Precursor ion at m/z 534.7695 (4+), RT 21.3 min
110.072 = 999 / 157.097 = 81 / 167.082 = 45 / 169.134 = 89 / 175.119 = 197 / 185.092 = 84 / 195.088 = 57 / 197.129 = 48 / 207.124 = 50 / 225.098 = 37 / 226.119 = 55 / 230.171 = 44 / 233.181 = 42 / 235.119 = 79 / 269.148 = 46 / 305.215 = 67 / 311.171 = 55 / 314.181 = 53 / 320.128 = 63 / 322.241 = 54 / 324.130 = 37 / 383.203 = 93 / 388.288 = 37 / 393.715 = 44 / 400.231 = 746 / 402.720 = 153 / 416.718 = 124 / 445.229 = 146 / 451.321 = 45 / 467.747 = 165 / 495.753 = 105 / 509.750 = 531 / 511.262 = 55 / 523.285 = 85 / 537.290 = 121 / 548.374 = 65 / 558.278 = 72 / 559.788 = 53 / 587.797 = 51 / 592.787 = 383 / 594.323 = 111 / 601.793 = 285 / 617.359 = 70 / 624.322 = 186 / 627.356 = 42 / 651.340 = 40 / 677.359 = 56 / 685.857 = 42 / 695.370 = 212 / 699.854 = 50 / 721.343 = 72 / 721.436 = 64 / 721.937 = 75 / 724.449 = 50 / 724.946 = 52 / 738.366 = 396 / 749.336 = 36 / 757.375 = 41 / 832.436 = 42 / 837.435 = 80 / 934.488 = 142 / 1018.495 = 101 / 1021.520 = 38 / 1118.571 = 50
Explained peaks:
110.07 Imm-H
400.23 y3
509.75 b6²⁺
738.37 y6
592.79 b8-H2O²⁺
601.79 b8²⁺
695.37 b3
175.12 y1
624.32 y5
467.75 y8²⁺
445.23 b5²⁺
934.49 y8
416.72 b4²⁺
537.29 y4
594.32 b2
1018.50 b6
383.20 y3-NH3
169.13 internal PV-CO
523.29 b1
185.09 internal PS
157.10 internal PS-CO
837.44 y7
235.12 internal HP
558.28 b7²⁺
305.22 intact tag
195.09 internal HG
677.36 b3-H2O
226.12 internal PQ
311.17 internal PVN
511.26 y9²⁺
559.79 y10²⁺
1118.57 y10
207.12 internal HP-CO
699.85 b10²⁺
197.13 internal PV
269.15 y4²⁺
167.08 internal PS-H2O
832.44 b4
1021.52 y9
225.10 internal SH
324.13 internal HGE
ID: (tmtpro)-W(diox)ATHGEPSPVNSHPQR
Confidence in the match: 90%
Mods: a TMTpro tag on the N-terminus and dioxidation on W1 | Chemical formula: C86[13C]7H139N27[15N]2O29 | Calculated monoisotopic mass: 2135.0469 Da | Share of listed intensity explained: 83% | Backbone bonds with an ion: 14 of 15 | Protein: Glutamine--fructose-6-phosphate aminotransferase [isomerizing] 1 (GFPT1, Q06210) | Location: 96-111 | Protein's organism: Homo sapiens

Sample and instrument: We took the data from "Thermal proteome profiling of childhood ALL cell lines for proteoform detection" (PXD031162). Sample origin: Homo sapiens. Sample conditions: material: cells; health: childhood B cell precursor acute lymphoblastic leukemia; extract: soluble protein after heat treatment; fraction: 55. The proteins underwent trypsin digestion. Tandem mass spectra were obtained on Q Exactive HF by means of HCD fragmentation.